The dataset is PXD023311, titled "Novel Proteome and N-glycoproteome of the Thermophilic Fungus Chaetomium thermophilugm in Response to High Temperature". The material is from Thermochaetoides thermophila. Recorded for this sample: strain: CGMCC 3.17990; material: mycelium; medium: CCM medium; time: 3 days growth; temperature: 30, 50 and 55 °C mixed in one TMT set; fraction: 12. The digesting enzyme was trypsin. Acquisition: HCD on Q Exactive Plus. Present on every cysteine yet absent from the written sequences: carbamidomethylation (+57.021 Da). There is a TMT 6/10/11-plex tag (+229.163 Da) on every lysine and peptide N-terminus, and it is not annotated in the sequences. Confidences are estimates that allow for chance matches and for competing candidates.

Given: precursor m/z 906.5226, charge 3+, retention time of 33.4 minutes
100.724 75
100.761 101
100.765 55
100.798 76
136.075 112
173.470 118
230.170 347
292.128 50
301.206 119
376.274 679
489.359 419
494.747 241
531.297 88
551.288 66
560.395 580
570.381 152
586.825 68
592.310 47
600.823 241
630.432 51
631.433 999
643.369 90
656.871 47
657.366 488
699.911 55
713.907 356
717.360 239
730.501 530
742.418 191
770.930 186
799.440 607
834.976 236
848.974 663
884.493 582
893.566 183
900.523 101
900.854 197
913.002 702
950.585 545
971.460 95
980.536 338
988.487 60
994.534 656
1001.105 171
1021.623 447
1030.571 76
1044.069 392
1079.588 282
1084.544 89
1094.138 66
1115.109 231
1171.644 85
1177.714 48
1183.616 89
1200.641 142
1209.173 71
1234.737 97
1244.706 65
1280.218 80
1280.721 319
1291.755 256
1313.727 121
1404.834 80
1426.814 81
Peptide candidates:
1) ATEADRDLVIIGGGVAGYVAAIK: confident
Modifications: only the fixed ones | Precursor mass error: -2.6 ppm | Intensity explained: 87% | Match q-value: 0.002 | Source protein: Dihydrolipoamide dehydrogenase (CTHT_0048590, G0SB20) | Organism: Chaetomium thermophilum | Measured neutral mass: 2716.546 Da | Residues whose order the peaks leave open: T2-E3, A4-D5, R6-D7
Identified fragments:
100.724 75 unassigned
100.761 101 unassigned
100.765 55 unassigned
100.798 76 unassigned
136.075 112 imm. Y
173.470 118 unassigned
230.170 347 tag ion
292.128 50 int(AGY)
301.206 119 b1
376.274 679 y1
489.359 419 y2
494.747 241 b7^2
531.297 88 b3
551.288 66 b8^2
560.395 580 y3
570.381 152 unassigned
586.825 68 unassigned
592.310 47 b9-17^2
600.823 241 b9^2
630.432 51 unassigned
631.433 999 y4
643.369 90 unassigned
656.871 47 unassigned
657.366 488 b10^2
699.911 55 unassigned
713.907 356 b11^2
717.360 239 b5
730.501 530 y5
742.418 191 b12^2
770.930 186 b13^2
799.440 607 b14^2
834.976 236 unassigned
848.974 663 b15^2
884.493 582 b16^2
893.566 183 y6
900.523 101 precursor-18^3
900.854 197 precursor-17^3
913.002 702 b17^2
950.585 545 y7
971.460 95 b7-17
980.536 338 unassigned
988.487 60 b7
994.534 656 b18^2
1001.105 171 y18^2
1021.623 447 y8
1030.571 76 unassigned
1044.069 392 b19^2
1079.588 282 b20^2
1084.544 89 b8-17
1094.138 66 y20^2
1115.109 231 b21^2
1171.644 85 b22^2
1177.714 48 y10
1183.616 89 b9-17
1200.641 142 b9
1209.173 71 y22^2
1234.737 97 y11
1244.706 65 unassigned
1280.218 80 unassigned
1280.721 319 unassigned
1291.755 256 y12
1313.727 121 b10
1404.834 80 y13
1426.814 81 b11